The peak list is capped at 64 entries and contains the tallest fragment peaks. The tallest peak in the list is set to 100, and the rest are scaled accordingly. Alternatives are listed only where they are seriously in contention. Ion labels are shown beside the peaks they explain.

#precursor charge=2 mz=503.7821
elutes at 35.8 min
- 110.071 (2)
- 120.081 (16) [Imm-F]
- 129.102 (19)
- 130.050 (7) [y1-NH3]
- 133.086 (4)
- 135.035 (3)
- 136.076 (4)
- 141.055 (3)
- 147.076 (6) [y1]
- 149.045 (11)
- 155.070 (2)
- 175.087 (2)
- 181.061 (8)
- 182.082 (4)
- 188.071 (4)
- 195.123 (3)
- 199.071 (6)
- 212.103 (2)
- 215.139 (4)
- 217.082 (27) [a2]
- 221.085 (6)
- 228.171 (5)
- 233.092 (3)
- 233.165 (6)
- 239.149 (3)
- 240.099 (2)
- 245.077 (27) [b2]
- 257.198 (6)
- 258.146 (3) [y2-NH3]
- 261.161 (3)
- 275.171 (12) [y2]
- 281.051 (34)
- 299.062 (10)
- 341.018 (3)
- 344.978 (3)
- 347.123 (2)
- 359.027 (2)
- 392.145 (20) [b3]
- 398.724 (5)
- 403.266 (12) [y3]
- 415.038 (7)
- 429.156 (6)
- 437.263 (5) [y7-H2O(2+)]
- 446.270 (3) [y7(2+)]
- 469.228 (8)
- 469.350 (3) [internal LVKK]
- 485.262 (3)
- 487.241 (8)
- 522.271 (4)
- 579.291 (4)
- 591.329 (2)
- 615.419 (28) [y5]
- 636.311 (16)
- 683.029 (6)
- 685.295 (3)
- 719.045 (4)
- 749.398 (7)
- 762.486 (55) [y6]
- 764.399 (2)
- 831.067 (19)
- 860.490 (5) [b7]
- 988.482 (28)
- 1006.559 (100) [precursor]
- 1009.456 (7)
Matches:
* DEFLVKKQ, probability 99%
Precursor mass error: +0.1 ppm | Explained intensity: 52% | Bonds covered: 6 of 7 | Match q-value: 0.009 | From protein: Cytoplasmic aconitate hydratase (ACO1, P21399) | Taxon: Homo sapiens | Measured neutral mass: 1005.550 Da | Order taken from the database: L4-V5
Apparently also in the isolation window: QEIGGPRSY [z=2] - 182.082 y1, 522.271 y4, 579.291 y5, 636.311 y6, 749.398 y7

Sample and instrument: Sample from Homo sapiens. Conditions of this sample: material: primary tumor tissue (large intestine); clinical group: colorectal adenocarcinoma; extract: HLA class I peptides (W6/32 immunoprecipitation). The samples were not digested with a protease. Tandem mass spectra were obtained on Orbitrap Ascend.